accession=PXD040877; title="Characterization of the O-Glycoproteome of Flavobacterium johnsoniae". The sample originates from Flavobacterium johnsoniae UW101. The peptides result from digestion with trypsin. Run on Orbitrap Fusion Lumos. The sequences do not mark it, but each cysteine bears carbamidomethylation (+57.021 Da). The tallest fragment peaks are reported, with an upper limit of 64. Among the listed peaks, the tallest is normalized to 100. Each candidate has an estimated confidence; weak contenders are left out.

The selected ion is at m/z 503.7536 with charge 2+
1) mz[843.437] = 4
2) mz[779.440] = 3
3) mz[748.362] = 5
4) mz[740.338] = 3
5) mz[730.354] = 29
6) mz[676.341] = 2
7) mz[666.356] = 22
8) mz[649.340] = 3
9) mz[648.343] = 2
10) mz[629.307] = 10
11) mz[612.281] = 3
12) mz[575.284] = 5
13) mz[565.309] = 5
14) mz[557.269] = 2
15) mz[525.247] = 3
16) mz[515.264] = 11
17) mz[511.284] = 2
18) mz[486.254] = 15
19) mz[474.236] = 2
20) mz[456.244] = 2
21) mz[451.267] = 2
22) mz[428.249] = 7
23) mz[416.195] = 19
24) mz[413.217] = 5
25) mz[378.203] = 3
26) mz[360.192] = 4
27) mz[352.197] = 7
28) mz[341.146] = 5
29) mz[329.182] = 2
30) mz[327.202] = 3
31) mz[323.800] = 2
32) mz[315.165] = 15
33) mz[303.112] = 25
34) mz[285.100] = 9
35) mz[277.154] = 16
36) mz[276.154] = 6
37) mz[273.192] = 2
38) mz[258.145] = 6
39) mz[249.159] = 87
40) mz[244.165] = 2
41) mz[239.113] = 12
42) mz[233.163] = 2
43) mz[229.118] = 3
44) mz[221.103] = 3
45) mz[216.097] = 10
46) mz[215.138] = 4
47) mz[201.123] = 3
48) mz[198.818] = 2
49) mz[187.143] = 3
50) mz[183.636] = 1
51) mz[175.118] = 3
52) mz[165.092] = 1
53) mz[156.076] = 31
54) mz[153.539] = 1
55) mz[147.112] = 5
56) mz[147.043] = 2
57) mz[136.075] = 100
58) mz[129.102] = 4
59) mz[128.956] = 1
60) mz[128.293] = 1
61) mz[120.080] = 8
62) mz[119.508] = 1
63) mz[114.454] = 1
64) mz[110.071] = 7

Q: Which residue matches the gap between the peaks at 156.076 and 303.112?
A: The difference is 147.036, which corresponds to methionine (M) with oxidation, residue mass 147.035.

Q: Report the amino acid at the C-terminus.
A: Histidine, written H.

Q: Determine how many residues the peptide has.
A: Number of residues: 8.

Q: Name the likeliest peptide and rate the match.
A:
* YLTNVLM(+15.99)H (99%)

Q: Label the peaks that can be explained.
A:
- imm H, 110.071
- imm Y, 136.075
- y1, 156.076
- int LT-CO, 187.143
- int LT, 215.138
- int TN, 216.097
- y2-CH4SO, 239.113
- a2, 249.159
- b2, 277.154
- y2-H2O, 285.100
- y2, 303.112
- int TNV, 315.165
- int NVL, 327.202
- int LTN, 329.182
- y3-CH4SO, 352.197
- b3-H2O, 360.192
- b3, 378.203
- y7-H2O^2, 413.217
- y3, 416.195
- int LTNV, 428.249
- y4-CH4SO, 451.267
- b4-H2O, 474.236
- y4, 515.264
- y5-CH4SO, 565.309
- y5-NH3, 612.281
- y5, 629.307
- y6-CH4SO, 666.356
- y6, 730.354
- y7-CH4SO, 779.440
- y7, 843.437

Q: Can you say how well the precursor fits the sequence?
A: Theory gives m/z 503.7550; the error is then -2.7 ppm.